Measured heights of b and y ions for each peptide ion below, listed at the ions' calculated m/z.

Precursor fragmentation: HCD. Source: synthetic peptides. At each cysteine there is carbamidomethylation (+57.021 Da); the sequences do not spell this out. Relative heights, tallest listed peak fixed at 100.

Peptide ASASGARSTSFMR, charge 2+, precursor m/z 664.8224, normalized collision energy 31
159.076 / 17 (b2+),
175.119 / 100 (y1+),
230.114 / 14 (b3+),
512.246 / 10 (b11++),
540.260 / 13 (y4+),
550.269 / 15 (y10++),
585.788 / 10 (y11++),
601.305 / 14 (b7+),
641.308 / 23 (y5+),
728.340 / 51 (y6+),
789.385 / 16 (b9+),
1023.485 / 39 (b11+),
1154.526 / 75 (b12+)

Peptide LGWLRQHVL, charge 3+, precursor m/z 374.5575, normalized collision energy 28
132.102 / 19 (y1+),
171.113 / 18 (b2+),
231.170 / 43 (y2+),
326.698 / 4 (y5++),
357.192 / 6 (b3+),
368.229 / 11 (y3+),
383.240 / 9 (y6++),
446.251 / 13 (b7++),
470.276 / 9 (b4+),
476.280 / 17 (y7++),
495.785 / 8 (b8++),
496.288 / 11 (y4+),
504.791 / 100 (y8++),
626.377 / 3 (b5+),
652.389 / 25 (y5+),
754.436 / 7 (b6+),
765.473 / 39 (y6+),
891.495 / 7 (b7+)

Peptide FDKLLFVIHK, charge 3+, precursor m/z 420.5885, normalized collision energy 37
142.589 / 1 (y2++),
147.113 / 17 (y1+),
199.132 / 2 (y3++),
248.666 / 2 (y4++),
252.644 / 1 (b4++),
263.103 / 8 (b2+),
284.172 / 100 (y2+),
391.198 / 16 (b3+),
397.256 / 39 (y3+),
496.324 / 25 (y4+),
504.282 / 46 (b4+),
617.366 / 13 (b5+),
643.393 / 14 (y5+),
756.477 / 7 (y6+),
764.434 / 3 (b6+),
863.503 / 1 (b7+),
869.561 / 4 (y7+)

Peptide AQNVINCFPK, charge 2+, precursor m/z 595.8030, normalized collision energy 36
147.113 / 14 (y1+),
200.103 / 100 (b2+),
244.166 / 82 (y2+),
314.146 / 53 (b3+),
333.157 / 1 (y5++),
391.234 / 30 (y3+),
413.214 / 13 (b4+),
551.265 / 30 (y4+),
665.308 / 54 (y5+),
778.392 / 75 (y6+),
877.460 / 20 (y7+),
991.503 / 48 (y8+)

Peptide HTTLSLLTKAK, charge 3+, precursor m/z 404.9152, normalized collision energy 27
147.113 / 5 (y1+),
218.150 / 17 (y2+),
224.150 / 5 (y4++),
227.126 / 1 (b4++),
239.114 / 14 (b2+),
270.642 / 5 (b5++),
280.692 / 20 (y5++),
337.234 / 7 (y6++),
340.162 / 11 (b3+),
346.245 / 15 (y3+),
380.750 / 4 (y7++),
383.727 / 1 (b7++),
434.250 / 1 (b8++),
437.292 / 1 (y8++),
447.293 / 100 (y4+),
453.246 / 21 (b4+),
487.816 / 2 (y9++),
533.816 / 3 (b10++),
538.340 / 3 (y10++),
540.278 / 50 (b5+),
560.377 / 85 (y5+),
653.362 / 28 (b6+),
673.461 / 15 (y6+),
760.493 / 10 (y7+),
766.446 / 2 (b7+),
867.493 / 1 (b8+),
873.577 / 2 (y8+)

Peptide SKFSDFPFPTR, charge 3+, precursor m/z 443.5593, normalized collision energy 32
175.119 / 21 (y1+),
187.113 / 5 (y3++),
216.134 / 9 (b2+),
276.167 / 6 (y2+),
283.134 / 1 (b5++),
309.174 / 8 (y5++),
356.669 / 1 (b6++),
363.203 / 5 (b3+),
373.219 / 100 (y3+),
405.195 / 1 (b7++),
450.235 / 3 (b4+),
520.288 / 26 (y4+),
565.262 / 18 (b5+),
617.341 / 38 (y5+),
712.330 / 28 (b6+),
809.383 / 1 (b7+)

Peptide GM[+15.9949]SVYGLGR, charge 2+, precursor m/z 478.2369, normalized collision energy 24
175.119 / 4 (y1+),
205.064 / 51 (b2+),
232.140 / 15 (y2+),
283.158 / 3 (y5++),
292.096 / 15 (b3+),
345.224 / 4 (y3+),
391.165 / 7 (b4+),
402.246 / 36 (y4+),
449.726 / 5 (y8++),
554.228 / 2 (b5+),
565.309 / 100 (y5+),
664.378 / 22 (y6+),
724.333 / 2 (b7+),
751.410 / 100 (y7+)

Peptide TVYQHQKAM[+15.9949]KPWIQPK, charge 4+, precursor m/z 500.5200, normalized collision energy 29
147.113 / 5 (y1+),
201.123 / 14 (b2+),
244.166 / 8 (y2+),
384.724 / 4 (y6++),
443.233 / 2 (b7++),
448.771 / 1 (y7++),
457.592 / 2 (y11+++),
492.245 / 1 (b4+),
503.278 / 9 (y12+++),
545.964 / 3 (y13+++),
557.807 / 2 (y9++),
600.319 / 100 (y14+++),
616.316 / 1 (b10++),
621.855 / 3 (y10++),
633.342 / 15 (y15+++),
664.843 / 1 (b11++),
685.884 / 4 (y11++),
754.414 / 16 (y12++),
768.440 / 10 (y6+)

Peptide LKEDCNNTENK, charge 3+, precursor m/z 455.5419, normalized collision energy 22
147.113 / 9 (y1+),
371.229 / 11 (b3+),
380.668 / 13 (b6++),
390.198 / 18 (y3+),
437.690 / 20 (b7++),
491.246 / 100 (y4+),
605.289 / 25 (y5+),
626.267 / 43 (y10++)

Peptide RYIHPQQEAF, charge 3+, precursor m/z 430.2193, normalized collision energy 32
166.086 / 78 (y1+),
237.123 / 5 (y2+),
285.661 / 4 (b4++),
320.172 / 3 (b2+),
334.187 / 8 (b5++),
398.217 / 41 (b6++),
433.256 / 9 (b3+),
462.246 / 54 (b7++),
526.767 / 36 (b8++),
562.286 / 3 (b9++),
570.315 / 100 (b4+),
667.367 / 4 (b5+),
795.426 / 12 (b6+)

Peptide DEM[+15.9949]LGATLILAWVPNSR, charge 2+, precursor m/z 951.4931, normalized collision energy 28
175.119 / 2 (y1+),
245.077 / 2 (b2+),
262.151 / 2 (y2+),
376.194 / 2 (y3+),
392.112 / 24 (b3+),
473.247 / 100 (y4+),
505.196 / 5 (b4+),
562.218 / 8 (b5+),
572.315 / 44 (y5+),
633.255 / 10 (b6+),
734.303 / 9 (b7+),
758.394 / 42 (y6+),
829.432 / 50 (y7+),
847.387 / 11 (b8+),
942.516 / 59 (y8+),
960.471 / 15 (b9+),
1055.600 / 37 (y9+),
1073.555 / 8 (b10+),
1144.592 / 12 (b11+),
1168.684 / 18 (y10+),
1269.731 / 22 (y11+),
1330.671 / 4 (b12+),
1340.769 / 8 (y12+),
1397.790 / 17 (y13+),
1429.740 / 3 (b13+),
1510.874 / 4 (y14+)

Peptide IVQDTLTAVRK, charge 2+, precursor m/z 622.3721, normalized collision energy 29
147.113 / 14 (y1+),
213.160 / 30 (b2+),
303.214 / 7 (y2+),
341.218 / 10 (b3+),
402.282 / 6 (y3+),
452.267 / 2 (y8++),
456.245 / 5 (b4+),
473.319 / 16 (y4+),
516.296 / 46 (y9++),
557.293 / 5 (b5+),
565.830 / 37 (y10++),
574.367 / 36 (y5+),
670.377 / 3 (b6+),
687.451 / 30 (y6+),
788.499 / 39 (y7+),
903.526 / 73 (y8+),
1031.584 / 100 (y9+),
1130.653 / 8 (y10+)

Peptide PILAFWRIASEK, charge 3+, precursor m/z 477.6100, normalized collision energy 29
147.113 / 8 (y1+),
211.144 / 21 (b2+),
276.155 / 1 (y2+),
324.228 / 5 (b3+),
352.208 / 1 (y6++),
363.187 / 4 (y3+),
395.265 / 2 (b4+),
434.225 / 2 (y4+),
442.761 / 1 (b7++),
445.248 / 1 (y7++),
499.303 / 1 (b8++),
518.782 / 8 (y8++),
534.821 / 1 (b9++),
542.334 / 1 (b5+),
547.309 / 1 (y5+),
554.301 / 21 (y9++),
578.337 / 1 (b10++),
610.843 / 100 (y10++),
642.859 / 1 (b11++),
667.385 / 31 (y11++),
703.410 / 1 (y6+),
889.489 / 2 (y7+),
1036.557 / 3 (y8+),
1107.595 / 2 (y9+)